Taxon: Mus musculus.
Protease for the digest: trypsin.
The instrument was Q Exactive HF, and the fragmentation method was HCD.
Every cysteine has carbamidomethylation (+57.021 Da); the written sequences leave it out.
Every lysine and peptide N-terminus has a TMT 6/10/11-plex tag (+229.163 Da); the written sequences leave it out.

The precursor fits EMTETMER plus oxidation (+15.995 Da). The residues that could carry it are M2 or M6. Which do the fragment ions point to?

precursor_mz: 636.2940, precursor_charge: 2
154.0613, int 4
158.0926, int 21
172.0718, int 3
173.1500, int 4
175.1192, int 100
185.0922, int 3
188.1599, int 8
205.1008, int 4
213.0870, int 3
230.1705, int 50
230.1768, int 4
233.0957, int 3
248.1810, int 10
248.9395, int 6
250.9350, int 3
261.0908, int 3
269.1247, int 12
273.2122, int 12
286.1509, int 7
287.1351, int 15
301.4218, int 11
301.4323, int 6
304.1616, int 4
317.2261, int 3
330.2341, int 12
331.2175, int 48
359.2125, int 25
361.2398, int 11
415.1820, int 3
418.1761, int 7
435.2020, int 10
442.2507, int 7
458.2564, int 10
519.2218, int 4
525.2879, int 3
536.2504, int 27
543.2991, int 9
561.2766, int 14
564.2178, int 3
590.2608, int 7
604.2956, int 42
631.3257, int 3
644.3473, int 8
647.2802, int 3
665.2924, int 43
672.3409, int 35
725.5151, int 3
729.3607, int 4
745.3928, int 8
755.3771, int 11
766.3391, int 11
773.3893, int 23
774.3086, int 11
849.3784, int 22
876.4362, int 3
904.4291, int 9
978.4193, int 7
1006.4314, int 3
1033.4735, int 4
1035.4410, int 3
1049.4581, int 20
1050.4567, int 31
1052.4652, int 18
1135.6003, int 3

It sits on M2: EM(ox)TETMER. On the basis of y4 at 536.2504, y5 at 665.2924 and y6 at 766.3391, the site that fits is M2, not M6.

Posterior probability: 99%
Peak labels: 175.1192 is y1 +R; 304.1616 is y2 +E; 435.2020 is y3 +M; 536.2504 is y4 +T; 665.2924 is y5 +E; 766.3391 is y6 +T; 359.2125 is b1 +E; 158.0926 is y1-NH3; 286.1509 is y2-H2O; 287.1351 is y2-NH3; 418.1761 is y3-NH3; 519.2218 is y4-NH3; 647.2802 is y5-H2O; 849.3784 is y7-CH4SO; 442.2507 is b2-CH4SO; 543.2991 is b3-CH4SO; 672.3409 is b4-CH4SO; 773.3893 is b5-CH4SO; 904.4291 is b6-CH4SO; 1033.4735 is b7-CH4SO; 331.2175 is a1; 604.2956 is precursor-CH4SO 2+; 230.1705 is tag ion